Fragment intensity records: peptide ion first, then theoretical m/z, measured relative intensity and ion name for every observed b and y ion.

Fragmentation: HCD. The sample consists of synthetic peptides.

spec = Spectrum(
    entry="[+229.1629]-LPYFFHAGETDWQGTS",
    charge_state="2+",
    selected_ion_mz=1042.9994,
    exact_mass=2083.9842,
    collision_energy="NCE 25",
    peak_list=[(343.254,57,"b1"),(392.178,10,"y4"),(578.257,13,"y5"),(603.370,4,"b3"),(646.337,6,"b9++"),(693.284,2,"y6"),(696.861,10,"b10++"),(750.439,8,"b4"),(754.375,53,"b11++"),(794.332,3,"y7"),(847.414,47,"b12++"),(871.876,5,"y15++"),(911.444,100,"b13++"),(939.954,35,"b14++"),(980.396,6,"y9"),(990.478,45,"b15++"),(1051.433,6,"y10"),(1105.603,15,"b7"),(1162.625,3,"b8"),(1188.492,6,"y11"),(1291.667,7,"b9"),(1392.715,3,"b10"),(1507.742,7,"b11"),(1742.745,4,"y15")]
)

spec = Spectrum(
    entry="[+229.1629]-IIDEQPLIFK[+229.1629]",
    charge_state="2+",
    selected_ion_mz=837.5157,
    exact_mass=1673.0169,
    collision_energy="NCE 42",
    peak_list=[(343.254,100,"b1"),(376.276,58,"y1"),(456.338,31,"b2"),(523.344,72,"y2"),(571.365,100,"b3"),(636.428,29,"y3"),(700.408,46,"b4"),(749.512,6,"y4"),(828.466,50,"b5"),(846.565,45,"y5"),(925.519,9,"b6"),(974.624,2,"y6"),(1038.603,13,"b7"),(1103.666,4,"y7"),(1151.687,4,"b8"),(1218.693,4,"y8"),(1331.777,2,"y9")]
)

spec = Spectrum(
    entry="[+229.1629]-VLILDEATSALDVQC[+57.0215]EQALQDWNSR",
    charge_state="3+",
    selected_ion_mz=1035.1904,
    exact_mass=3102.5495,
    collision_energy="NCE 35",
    peak_list=[(175.119,38,"y1"),(262.151,24,"y2"),(329.239,23,"b1"),(376.194,40,"y3"),(442.323,39,"b2"),(555.407,78,"b3"),(562.273,95,"y4"),(668.491,66,"b4"),(677.300,61,"y5"),(783.518,100,"b5"),(805.359,71,"y6"),(912.560,89,"b6"),(918.443,68,"y7"),(983.597,83,"b7"),(989.480,54,"y8"),(1084.645,43,"b8"),(1117.538,25,"y9"),(1171.677,16,"b9"),(1242.714,18,"b10"),(1246.581,34,"y10"),(1355.798,17,"b11"),(1406.612,53,"y11"),(1470.825,48,"b12"),(1534.670,25,"y12"),(1569.894,15,"b13"),(1633.739,10,"y13"),(1697.952,8,"b14"),(1748.766,14,"y14")]
)

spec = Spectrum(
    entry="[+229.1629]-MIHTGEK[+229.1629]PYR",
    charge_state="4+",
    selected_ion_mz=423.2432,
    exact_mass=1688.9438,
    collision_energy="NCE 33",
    peak_list=[(175.119,18,"y1"),(306.180,20,"b3++"),(338.182,2,"y2"),(356.704,7,"b4++"),(361.211,64,"b1"),(385.215,2,"b5++"),(396.750,23,"y4++"),(406.226,4,"y8+++"),(419.246,92,"b7+++"),(435.235,16,"y3"),(449.736,3,"b6++"),(461.271,10,"y5++"),(474.295,95,"b2"),(489.782,69,"y6++"),(505.951,16,"b9+++"),(540.306,100,"y7++"),(608.835,6,"y8++"),(611.354,7,"b3"),(628.365,2,"b7++"),(665.377,1,"y9++")]
)

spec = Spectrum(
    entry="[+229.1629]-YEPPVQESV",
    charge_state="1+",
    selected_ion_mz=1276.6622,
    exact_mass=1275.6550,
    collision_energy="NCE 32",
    peak_list=[(393.234,27,"b1"),(462.219,2,"y4"),(522.276,89,"b2"),(619.329,20,"b3"),(658.341,8,"y6"),(716.382,4,"b4"),(755.393,100,"y7"),(815.450,17,"b5"),(943.509,12,"b6"),(1072.551,12,"b7"),(1159.583,4,"b8")]
)

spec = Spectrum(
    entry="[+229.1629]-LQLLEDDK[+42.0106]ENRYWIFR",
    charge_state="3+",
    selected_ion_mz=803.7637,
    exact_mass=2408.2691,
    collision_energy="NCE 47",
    peak_list=[(175.119,83,"y1"),(322.187,24,"y2"),(343.254,66,"b1"),(435.271,15,"y3"),(470.761,2,"y6++"),(471.313,100,"b2"),(527.783,5,"y7++"),(584.397,44,"b3"),(592.304,5,"y8++"),(621.351,18,"y4"),(677.357,9,"y9++"),(678.366,1,"b9++"),(697.481,14,"b4"),(734.870,4,"y10++"),(784.414,16,"y5"),(813.438,2,"b11++"),(826.524,7,"b5"),(941.551,8,"b6"),(1056.578,8,"b7")]
)

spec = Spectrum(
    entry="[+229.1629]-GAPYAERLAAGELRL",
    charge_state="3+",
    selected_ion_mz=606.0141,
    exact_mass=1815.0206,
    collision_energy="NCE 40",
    peak_list=[(132.102,22,"y1"),(288.203,100,"y2"),(358.229,65,"b2"),(401.287,71,"y3"),(487.766,29,"b7++"),(499.809,10,"y9++"),(587.351,29,"y5"),(618.345,57,"b4"),(643.856,24,"b11++"),(658.388,41,"y6"),(689.382,39,"b5"),(708.378,84,"b12++"),(729.425,69,"y7"),(764.920,16,"b13++"),(765.425,25,"y14++"),(818.425,22,"b6"),(842.509,31,"y8")]
)

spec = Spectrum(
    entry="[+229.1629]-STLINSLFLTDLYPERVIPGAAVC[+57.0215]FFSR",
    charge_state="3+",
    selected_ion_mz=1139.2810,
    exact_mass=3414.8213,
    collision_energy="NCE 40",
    peak_list=[(175.119,38,"y1"),(262.151,10,"y2"),(317.202,42,"b1"),(409.219,7,"y3"),(418.250,71,"b2"),(531.334,90,"b3"),(556.288,12,"y4"),(644.418,61,"b4"),(716.318,7,"y5"),(740.398,23,"y13++"),(758.461,39,"b5"),(815.387,4,"y6"),(845.493,59,"b6"),(853.446,16,"y15++"),(886.424,7,"y7"),(934.977,8,"y16++"),(957.461,4,"y8"),(958.577,48,"b7"),(991.519,100,"y17++"),(1014.483,7,"y9"),(1047.078,4,"b16++"),(1049.033,5,"y18++"),(1096.612,5,"b17++"),(1105.646,27,"b8"),(1111.535,89,"y10"),(1156.099,6,"y20++"),(1218.729,9,"b9"),(1224.619,23,"y11"),(1229.633,9,"y21++"),(1265.710,4,"b21++"),(1286.175,5,"y22++"),(1301.228,5,"b22++"),(1323.688,13,"y12"),(1386.713,7,"y24++"),(1434.804,14,"b11"),(1547.888,4,"b12")]
)

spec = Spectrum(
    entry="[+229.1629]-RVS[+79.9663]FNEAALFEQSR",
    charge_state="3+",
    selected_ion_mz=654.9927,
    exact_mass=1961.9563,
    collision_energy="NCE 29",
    peak_list=[(175.119,23,"y1"),(193.639,4,"b1++"),(262.151,4,"y2"),(326.673,13,"b3++"),(390.210,13,"y3"),(457.228,26,"b5++"),(519.252,10,"y4"),(521.750,39,"b6++"),(557.268,32,"b7++"),(592.787,24,"b8++"),(649.329,100,"b9++"),(666.321,31,"y5"),(779.405,14,"y6"),(787.384,7,"b11++"),(850.442,25,"y7"),(921.479,21,"y8"),(1050.521,11,"y9"),(1164.564,8,"y10")]
)